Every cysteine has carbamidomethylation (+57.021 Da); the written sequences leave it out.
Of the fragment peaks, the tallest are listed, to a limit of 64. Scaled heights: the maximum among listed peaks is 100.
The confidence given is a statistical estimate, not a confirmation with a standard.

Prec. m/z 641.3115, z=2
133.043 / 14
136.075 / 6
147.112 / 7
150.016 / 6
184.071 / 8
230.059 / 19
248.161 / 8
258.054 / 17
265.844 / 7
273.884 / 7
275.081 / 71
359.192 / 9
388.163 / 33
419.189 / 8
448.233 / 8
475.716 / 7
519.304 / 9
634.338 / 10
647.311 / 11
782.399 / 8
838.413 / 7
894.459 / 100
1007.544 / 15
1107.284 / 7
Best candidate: CNLPYTGVETK [high]
Mods: only the fixed ones; Calculated monoisotopic mass: 1280.6071 Da; Mass error: +1.1 ppm; Share of listed intensity explained: 72%; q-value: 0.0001; Species: Mus musculus
Peaks accounted for: y8 894.46, b2 275.08, b3 388.16, b2-NH3 258.05, y9 1007.54, a1 133.04, y6 634.34, y3-H2O 359.19, y2 248.16, y1 147.11, imm. Y 136.08

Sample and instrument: Species sampled: Mus musculus. The proteins had been digested by trypsin. Peptides were fragmented with HCD and the spectra were recorded on Q Exactive.